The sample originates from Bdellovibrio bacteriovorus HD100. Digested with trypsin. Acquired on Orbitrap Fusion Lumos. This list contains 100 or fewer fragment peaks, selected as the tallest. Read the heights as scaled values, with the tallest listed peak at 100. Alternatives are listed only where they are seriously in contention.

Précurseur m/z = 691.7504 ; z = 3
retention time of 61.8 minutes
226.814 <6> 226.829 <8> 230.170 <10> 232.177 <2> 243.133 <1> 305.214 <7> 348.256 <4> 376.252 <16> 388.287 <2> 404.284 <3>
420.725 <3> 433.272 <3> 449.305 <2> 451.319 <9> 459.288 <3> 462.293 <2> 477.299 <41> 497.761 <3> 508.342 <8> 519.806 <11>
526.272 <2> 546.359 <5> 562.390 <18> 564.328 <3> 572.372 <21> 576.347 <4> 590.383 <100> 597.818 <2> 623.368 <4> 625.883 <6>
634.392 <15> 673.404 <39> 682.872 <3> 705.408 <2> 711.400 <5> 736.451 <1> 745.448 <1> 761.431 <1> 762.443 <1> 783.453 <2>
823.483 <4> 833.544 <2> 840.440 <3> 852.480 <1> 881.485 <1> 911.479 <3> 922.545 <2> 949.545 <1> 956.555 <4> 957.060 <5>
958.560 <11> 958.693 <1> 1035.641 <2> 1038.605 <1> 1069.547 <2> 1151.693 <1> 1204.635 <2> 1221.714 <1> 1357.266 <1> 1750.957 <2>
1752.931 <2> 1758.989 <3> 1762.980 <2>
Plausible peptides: {"(+304.21)-AK(+304.21)DDLVSIDGK(+304.21)": "99%"}
Modifications: a TMTpro tag on the N-terminus, a TMTpro tag on K2 and a TMTpro tag on K11
Elemental formula: C73[13C]21H160N16[15N]6O28
Precursor error: -0.3 ppm
Bond coverage: 9 of 10
Protein: Translation initiation factor IF-1 (infA, Q6MQY1)
Protein positions: 2-12
Order taken from the database: K2-D3
Annotated peaks: 305.214 intact tag | 348.256 a1 | 376.252 b1 | 451.319 y1 | 462.293 b3(2+) | 508.342 y2 | 519.806 b4(2+) | 576.347 b5(2+) | 623.368 y3 | 625.883 b6(2+) | 736.451 y4 | 783.453 b9(2+) | 823.483 y5 | 922.545 y6 | 1035.641 y7 | 1038.605 b4 | 1151.693 b5